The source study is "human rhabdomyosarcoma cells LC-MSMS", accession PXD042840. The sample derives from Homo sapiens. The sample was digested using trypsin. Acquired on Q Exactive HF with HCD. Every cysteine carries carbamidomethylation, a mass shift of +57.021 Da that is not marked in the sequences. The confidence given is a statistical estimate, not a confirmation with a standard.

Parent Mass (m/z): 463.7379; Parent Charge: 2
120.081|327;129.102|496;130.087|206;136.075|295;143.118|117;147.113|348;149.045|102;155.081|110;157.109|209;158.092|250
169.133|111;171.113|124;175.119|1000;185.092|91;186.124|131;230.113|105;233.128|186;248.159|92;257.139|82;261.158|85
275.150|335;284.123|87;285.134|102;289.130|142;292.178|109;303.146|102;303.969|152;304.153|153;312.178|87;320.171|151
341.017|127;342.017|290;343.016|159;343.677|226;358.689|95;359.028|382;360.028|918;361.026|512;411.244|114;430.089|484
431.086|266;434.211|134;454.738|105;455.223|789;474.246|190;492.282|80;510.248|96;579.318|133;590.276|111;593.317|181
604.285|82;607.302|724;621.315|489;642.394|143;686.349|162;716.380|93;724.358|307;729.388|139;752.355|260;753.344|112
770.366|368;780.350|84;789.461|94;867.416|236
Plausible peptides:
  RYPGFMR, probability 99%
Error: +2.2 ppm
Share of listed intensity explained: 45%
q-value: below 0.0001
Protein's organism: Homo sapiens
Stretches of unproven order: none
Marked peaks: y1 (175.12); y4 (510.25); y5 (607.30); y5++ (304.15); y6 (770.37); b2 (320.17); b4 (474.25); b5 (621.32); b6 (752.36); y1-H2O (157.11); y1-NH3 (158.09); y2-NH3 (289.13); y5-NH3 (590.28); y6-NH3 (753.34); b2-NH3 (303.15); b5-NH3 (604.29); a2 (292.18); a5 (593.32); a6 (724.36); precursor-NH3++ (455.22); int(PG) (155.08); Imm-F (120.08); Imm-Y (136.08)